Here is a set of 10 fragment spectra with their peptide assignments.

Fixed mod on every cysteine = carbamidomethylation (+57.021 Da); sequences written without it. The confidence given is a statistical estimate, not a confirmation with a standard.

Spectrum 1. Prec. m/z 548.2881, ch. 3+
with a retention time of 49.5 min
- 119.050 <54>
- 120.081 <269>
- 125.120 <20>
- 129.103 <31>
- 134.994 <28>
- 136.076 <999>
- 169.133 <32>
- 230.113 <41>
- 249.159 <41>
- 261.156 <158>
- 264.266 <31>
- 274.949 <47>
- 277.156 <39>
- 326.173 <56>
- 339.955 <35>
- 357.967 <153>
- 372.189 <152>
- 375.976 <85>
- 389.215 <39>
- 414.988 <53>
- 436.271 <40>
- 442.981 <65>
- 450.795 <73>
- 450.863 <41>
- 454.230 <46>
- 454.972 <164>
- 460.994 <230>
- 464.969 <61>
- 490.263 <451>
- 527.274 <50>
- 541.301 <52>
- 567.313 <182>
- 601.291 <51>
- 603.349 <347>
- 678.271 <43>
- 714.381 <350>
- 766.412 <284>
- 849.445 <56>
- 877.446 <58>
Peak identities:
261.156 y2 +NK
389.215 y3 +Q
490.263 y4 +T
603.349 y5 +L
766.412 y6 +Y
567.313 b5
714.381 b6 +F
877.446 b7 +Y
129.103 y1-H2O
372.189 y3-NH3
230.113 internal TQ
249.159 internal YL-CO
277.156 internal YL
326.173 internal PVE
454.230 internal PVEQ
120.081 imm F
136.076 imm Y
Matches: {"LPVEQFYYLTQNK": "near certain, 99%"}
Explained intensity: 71%; Residues whose order the peaks leave open: L1-Q5, N12-K13

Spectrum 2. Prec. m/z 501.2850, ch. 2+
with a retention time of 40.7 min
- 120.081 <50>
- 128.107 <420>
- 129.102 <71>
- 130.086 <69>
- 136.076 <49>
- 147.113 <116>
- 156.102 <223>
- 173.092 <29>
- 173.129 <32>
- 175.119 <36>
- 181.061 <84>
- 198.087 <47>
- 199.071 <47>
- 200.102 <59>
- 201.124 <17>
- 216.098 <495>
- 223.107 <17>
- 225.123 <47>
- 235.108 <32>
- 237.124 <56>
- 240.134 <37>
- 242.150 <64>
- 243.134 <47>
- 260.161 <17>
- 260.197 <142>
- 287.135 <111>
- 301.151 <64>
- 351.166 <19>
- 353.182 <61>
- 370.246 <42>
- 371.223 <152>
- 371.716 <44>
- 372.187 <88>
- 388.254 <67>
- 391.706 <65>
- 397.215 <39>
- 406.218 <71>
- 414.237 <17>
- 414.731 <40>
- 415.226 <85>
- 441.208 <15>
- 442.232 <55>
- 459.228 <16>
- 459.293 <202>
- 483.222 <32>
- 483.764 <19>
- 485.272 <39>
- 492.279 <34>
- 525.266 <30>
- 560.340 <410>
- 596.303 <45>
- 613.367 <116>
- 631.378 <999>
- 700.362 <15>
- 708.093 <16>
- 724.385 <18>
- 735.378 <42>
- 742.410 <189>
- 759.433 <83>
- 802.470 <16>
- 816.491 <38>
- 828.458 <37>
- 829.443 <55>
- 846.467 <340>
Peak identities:
147.113 y1 +K
260.197 y2 +I
388.254 y3 +Q
459.293 y4 +A
560.340 y5 +T
631.378 y6 +A
759.433 y7 +Q
846.467 y8 +S
156.102 b1 +[Acetyl]-I
243.134 b2 +S
442.232 b4 +QA
129.102 y1-H2O
130.086 y1-NH3
370.246 y3-H2O
613.367 y6-H2O
742.410 y7-NH3
828.458 y8-H2O
829.443 y8-NH3
414.731 y8-H2O++
415.226 y8-NH3++
225.123 b2-H2O
353.182 b3-H2O
525.266 b5-H2O
596.303 b6-H2O
128.107 a1
414.237 a4
492.279 parent-H2O++
173.092 internal AT
198.087 internal SQ-H2O
200.102 internal QA
216.098 internal SQ
242.150 internal QI
287.135 internal SQA
301.151 internal QAT
372.187 internal QATA
Matches: {"[Acetyl]-ISQATAQIK": "near certain, 99%"}
Explained intensity: 82%; Residues whose order the peaks leave open: none

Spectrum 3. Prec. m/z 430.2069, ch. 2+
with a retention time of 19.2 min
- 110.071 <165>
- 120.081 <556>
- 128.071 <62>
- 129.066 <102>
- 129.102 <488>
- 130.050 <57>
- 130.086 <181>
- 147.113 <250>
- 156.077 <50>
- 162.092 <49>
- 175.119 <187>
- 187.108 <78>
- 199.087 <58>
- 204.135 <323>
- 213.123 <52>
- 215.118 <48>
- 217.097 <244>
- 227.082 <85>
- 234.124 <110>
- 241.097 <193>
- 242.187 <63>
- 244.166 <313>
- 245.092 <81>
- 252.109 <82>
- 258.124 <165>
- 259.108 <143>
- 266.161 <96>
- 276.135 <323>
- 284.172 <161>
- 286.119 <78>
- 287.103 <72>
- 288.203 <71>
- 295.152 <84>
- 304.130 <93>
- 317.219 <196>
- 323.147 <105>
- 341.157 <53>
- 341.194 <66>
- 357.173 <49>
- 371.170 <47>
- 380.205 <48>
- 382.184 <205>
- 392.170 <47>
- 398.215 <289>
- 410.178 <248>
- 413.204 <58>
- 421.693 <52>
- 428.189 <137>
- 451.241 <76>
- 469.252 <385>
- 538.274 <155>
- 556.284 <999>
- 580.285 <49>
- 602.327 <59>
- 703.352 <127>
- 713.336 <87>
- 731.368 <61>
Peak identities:
147.113 y1 +K
284.172 y2 +H
341.194 y3 +G
398.215 y4 +G
469.252 y5 +A
556.284 y6 +S
703.352 y7 +F
304.130 b2 +[Acetyl]-NF
129.102 y1-H2O
130.086 y1-NH3
266.161 y2-H2O
380.205 y4-H2O
538.274 y6-H2O
286.119 b2-H2O
287.103 b2-NH3
129.066 a1
276.135 a2
421.693 parent-NH3++
252.109 internal GGH
323.147 internal AGGH
110.071 imm H
120.081 imm F
Matches: {"[Acetyl]-NFSAGGHK": "near certain, 99%"}
Explained intensity: 56%; Residues whose order the peaks leave open: none

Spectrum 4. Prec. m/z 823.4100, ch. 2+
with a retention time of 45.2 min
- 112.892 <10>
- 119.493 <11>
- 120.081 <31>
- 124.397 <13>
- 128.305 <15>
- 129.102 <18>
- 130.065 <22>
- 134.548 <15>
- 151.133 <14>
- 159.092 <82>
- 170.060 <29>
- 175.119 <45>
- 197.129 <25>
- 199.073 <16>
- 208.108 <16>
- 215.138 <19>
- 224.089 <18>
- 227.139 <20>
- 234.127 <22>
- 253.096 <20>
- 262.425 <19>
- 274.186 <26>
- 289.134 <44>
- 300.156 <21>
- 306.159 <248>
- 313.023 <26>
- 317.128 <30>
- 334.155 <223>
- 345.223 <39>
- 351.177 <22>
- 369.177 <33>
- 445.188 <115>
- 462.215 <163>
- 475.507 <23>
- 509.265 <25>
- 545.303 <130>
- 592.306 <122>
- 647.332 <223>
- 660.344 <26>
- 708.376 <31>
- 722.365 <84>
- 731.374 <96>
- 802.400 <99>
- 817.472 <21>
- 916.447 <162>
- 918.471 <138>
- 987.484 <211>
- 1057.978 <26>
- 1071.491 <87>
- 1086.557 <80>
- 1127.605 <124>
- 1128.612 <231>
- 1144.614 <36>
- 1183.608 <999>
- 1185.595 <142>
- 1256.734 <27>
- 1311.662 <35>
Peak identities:
175.119 y1 +R
274.186 y2 +V
345.223 y3 +A
545.303 y5 +AE
731.374 y7 +AD
802.400 y8 +A
916.447 y9 +N
987.484 y10 +A
1086.557 y11 +V
1183.608 y12 +P
592.306 y12++
1311.662 y13 +Q
334.155 b2 +WF
462.215 b3 +Q
647.332 y13-H2O++
445.188 b3-NH3
306.159 a2
197.129 internal PV
300.156 internal EAV
120.081 imm F
159.092 imm W
Matches: {"WFQPVANAADAEAVR at M+1": "very likely, 90%"}
Explained intensity: 68%; Residues whose order the peaks leave open: W1-F2, A9-D10, A11-E12

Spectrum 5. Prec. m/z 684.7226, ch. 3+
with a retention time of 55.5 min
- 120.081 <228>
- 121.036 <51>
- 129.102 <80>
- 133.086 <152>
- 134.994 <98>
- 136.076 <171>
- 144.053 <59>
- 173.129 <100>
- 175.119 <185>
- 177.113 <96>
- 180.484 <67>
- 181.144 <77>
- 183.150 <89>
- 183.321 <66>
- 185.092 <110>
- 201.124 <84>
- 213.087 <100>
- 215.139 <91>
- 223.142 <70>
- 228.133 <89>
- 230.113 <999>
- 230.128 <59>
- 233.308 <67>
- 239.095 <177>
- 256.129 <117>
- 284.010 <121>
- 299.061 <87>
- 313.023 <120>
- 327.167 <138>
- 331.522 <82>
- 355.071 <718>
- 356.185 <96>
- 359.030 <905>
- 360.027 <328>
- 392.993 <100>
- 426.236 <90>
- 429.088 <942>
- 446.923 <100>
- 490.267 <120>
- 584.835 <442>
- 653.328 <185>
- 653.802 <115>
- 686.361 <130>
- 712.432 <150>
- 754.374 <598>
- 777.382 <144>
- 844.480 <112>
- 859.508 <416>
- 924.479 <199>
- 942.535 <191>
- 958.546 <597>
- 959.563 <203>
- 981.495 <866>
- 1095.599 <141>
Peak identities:
175.119 y1 +R
490.267 y4 +SEV
653.328 y5 +Y
327.167 y5++
754.374 y6 +T
924.479 y8 +GI
981.495 y9 +G
712.432 b7
859.508 b8 +F
584.835 b12-NH3++
228.133 internal IGG
120.081 imm F
136.076 imm Y
Matches: {"NGSKLIVFVIGGITYSEVR": "very likely, 90%"}
Explained intensity: 32%; Residues whose order the peaks leave open: N1-V7, V9-I10, G12-I13, S16-V18

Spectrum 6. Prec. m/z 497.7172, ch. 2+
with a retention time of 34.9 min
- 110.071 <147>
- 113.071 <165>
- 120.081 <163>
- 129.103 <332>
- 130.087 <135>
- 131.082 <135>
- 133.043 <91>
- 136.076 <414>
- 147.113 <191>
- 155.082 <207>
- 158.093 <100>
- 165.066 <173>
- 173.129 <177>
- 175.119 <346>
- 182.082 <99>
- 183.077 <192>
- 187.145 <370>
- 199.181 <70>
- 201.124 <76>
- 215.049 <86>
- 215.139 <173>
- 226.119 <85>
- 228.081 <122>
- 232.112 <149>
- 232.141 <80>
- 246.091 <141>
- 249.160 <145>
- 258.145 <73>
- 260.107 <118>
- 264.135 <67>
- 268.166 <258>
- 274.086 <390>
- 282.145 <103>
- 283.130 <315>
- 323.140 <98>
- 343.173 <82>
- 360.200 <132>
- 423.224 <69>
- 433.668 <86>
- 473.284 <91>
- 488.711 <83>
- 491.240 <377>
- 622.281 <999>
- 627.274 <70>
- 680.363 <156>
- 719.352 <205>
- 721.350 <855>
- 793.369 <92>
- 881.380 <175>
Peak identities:
175.119 y1 +R
232.141 y2 +G
360.200 y3 +Q
491.240 y4 +M
622.281 y5 +M
721.350 y6 +V
881.380 y7 +C
274.086 b2 +[Acetyl]-AC
158.093 y1-NH3
343.173 y3-NH3
246.091 a2
488.711 parent-H2O++
133.043 imm C(cam)
Matches: {"[Acetyl]-ACVMMQGR": "near certain, 99%"}
Explained intensity: 41%; Residues whose order the peaks leave open: none

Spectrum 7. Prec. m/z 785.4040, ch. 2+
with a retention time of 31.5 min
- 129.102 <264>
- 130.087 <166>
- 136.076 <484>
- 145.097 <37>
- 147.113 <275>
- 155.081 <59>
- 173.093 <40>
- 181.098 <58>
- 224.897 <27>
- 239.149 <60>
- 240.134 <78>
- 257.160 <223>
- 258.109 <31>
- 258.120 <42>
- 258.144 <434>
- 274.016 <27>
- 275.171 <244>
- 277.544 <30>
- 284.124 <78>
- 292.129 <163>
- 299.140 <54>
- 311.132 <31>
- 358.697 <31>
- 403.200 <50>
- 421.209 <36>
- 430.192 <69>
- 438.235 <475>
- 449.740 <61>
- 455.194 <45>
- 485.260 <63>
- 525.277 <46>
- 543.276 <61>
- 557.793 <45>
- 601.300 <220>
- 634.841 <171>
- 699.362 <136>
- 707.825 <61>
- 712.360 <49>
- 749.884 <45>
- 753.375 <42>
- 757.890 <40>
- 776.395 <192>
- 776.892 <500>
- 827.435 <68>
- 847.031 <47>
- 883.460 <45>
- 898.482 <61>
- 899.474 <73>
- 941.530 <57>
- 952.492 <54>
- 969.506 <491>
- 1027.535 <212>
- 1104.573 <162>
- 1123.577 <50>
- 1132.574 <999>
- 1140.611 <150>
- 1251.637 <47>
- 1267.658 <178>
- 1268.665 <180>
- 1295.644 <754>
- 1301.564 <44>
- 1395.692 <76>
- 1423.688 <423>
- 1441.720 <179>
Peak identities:
147.113 y1 +K
275.171 y2 +Q
438.235 y3 +Y
601.300 y4 +Y
899.474 y7 +RAA
1027.535 y8 +Q
1140.611 y9 +L
1268.665 y10 +Q
634.841 y10++
699.362 y11++ +E
749.884 y12++ +T
173.093 b2 +AT
430.192 b4 +EQ
543.276 b5 +L
827.435 b7 +QR
898.482 b8 +A
449.740 b8++
969.506 b9 +A
485.260 b9++
1132.574 b10 +Y
1295.644 b11 +Y
1423.688 b12 +Q
712.360 b12++
129.102 y1-H2O
130.087 y1-NH3
257.160 y2-H2O
258.144 y2-NH3
421.209 y3-NH3
1123.577 y9-NH3
1251.637 y10-NH3
155.081 b2-H2O
284.124 b3-H2O
525.277 b5-H2O
952.492 b9-NH3
557.793 b10-H2O++
145.097 a2
1104.573 a10
1395.692 a12
776.395 parent-H2O++
776.892 parent-NH3++
258.109 internal EQ
292.129 internal YQ
455.194 internal YYQ
136.076 imm Y
Matches: {"ATEQLQRAAYYQK": "near certain, 99%"}
Explained intensity: 88%; Residues whose order the peaks leave open: none

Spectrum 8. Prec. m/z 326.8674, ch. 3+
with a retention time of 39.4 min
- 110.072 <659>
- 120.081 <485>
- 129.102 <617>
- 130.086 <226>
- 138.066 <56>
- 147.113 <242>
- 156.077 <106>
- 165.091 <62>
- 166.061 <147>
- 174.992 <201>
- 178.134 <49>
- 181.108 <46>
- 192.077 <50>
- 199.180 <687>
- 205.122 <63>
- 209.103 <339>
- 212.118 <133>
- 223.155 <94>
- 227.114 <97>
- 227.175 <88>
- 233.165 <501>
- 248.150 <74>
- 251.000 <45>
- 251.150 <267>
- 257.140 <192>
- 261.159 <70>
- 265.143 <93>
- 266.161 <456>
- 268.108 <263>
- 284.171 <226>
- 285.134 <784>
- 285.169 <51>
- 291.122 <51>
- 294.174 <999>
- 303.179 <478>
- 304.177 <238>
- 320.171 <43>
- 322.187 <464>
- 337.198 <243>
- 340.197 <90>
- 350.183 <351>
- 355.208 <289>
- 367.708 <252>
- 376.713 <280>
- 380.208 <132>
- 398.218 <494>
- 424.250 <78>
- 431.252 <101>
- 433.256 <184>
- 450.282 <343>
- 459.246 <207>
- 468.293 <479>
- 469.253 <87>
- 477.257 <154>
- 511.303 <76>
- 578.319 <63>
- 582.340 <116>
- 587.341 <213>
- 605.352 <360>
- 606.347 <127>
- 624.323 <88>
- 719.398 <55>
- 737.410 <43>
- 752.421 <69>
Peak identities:
147.113 y1 +K
284.171 y2 +H
355.208 y3 +A
468.293 y4 +L
605.352 y5 +H
303.179 y5++
752.421 y6 +F
376.713 y6++
433.256 y7++ +L
227.175 b2 +LL
511.303 b4 +FH
129.102 y1-H2O
130.086 y1-NH3
266.161 y2-H2O
337.198 y3-H2O
450.282 y4-H2O
199.180 a2
322.187 internal HLA
398.218 internal LFH
459.246 internal HLAH
469.253 internal FHLA
110.072 imm H
120.081 imm F
Matches: {"LLFHLAHK": "near certain, 99%"}
Explained intensity: 53%; Residues whose order the peaks leave open: none

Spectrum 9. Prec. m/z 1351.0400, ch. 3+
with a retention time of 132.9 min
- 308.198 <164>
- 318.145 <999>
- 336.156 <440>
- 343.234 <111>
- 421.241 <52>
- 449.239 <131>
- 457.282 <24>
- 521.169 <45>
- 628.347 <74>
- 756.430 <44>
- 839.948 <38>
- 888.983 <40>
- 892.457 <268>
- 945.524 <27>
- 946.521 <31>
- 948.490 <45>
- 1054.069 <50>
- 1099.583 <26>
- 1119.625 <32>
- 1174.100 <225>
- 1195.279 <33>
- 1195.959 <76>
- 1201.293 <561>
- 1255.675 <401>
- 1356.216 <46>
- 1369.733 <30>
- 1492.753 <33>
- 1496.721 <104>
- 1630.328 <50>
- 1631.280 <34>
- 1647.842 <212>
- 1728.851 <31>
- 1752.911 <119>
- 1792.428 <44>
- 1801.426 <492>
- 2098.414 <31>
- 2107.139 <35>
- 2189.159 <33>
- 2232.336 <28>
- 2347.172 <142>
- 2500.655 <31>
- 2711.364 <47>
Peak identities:
343.234 y3 +PVK
457.282 y4 +N
892.457 y8
1496.721 y13
2347.172 y21
1174.100 y21++
1647.842 y30++
1752.911 y32++ +PL
1801.426 y33++ +P
336.156 b3 +STF
449.239 b4 +L
756.430 b7 +PPL
1792.428 y33-H2O++
318.145 b3-H2O
308.198 internal LPP
Matches: {"STFLPPLPTSVQNLAHPPEVVLTDFQTLDGSQYNPVK at M+1": "very likely, 90%"}
Explained intensity: 64%; Residues whose order the peaks leave open: S1-F3, P6-L7, P8-H16, P17-D24, F25-D29, G30-Y33, P35-K37

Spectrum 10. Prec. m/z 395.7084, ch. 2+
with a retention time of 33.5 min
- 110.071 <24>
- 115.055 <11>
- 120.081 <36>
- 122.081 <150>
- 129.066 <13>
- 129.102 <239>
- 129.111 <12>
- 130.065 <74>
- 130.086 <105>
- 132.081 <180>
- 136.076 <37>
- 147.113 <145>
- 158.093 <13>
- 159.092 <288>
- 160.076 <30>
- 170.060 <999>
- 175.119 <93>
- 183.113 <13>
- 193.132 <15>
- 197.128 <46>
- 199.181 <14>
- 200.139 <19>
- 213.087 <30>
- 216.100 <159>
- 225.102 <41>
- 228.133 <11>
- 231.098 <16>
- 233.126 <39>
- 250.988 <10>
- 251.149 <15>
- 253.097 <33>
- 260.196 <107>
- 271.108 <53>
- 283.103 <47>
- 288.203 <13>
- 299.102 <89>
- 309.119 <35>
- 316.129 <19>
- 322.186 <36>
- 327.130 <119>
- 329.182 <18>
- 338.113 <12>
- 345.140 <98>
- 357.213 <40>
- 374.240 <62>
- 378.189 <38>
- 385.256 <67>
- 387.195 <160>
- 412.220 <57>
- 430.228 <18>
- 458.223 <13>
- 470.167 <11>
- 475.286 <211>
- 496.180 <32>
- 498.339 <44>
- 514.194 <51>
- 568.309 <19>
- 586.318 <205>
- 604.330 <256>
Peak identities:
147.113 y1 +K
260.196 y2 +I
374.240 y3 +N
475.286 y4 +T
604.330 y5 +E
316.129 b2 +WE
129.102 y1-H2O
130.086 y1-NH3
357.213 y3-NH3
586.318 y5-H2O
514.194 b4-NH3
387.195 parent-NH3++
327.130 internal ETN-H2O
329.182 internal TNI
345.140 internal ETN
458.223 internal ETNI
159.092 imm W
Matches: {"WETNIK": "near certain, 99%"}
Explained intensity: 44%; Residues whose order the peaks leave open: none

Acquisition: The sample originates from Homo sapiens. Proteins were cut into peptides with trypsin. Ions fragmented via HCD.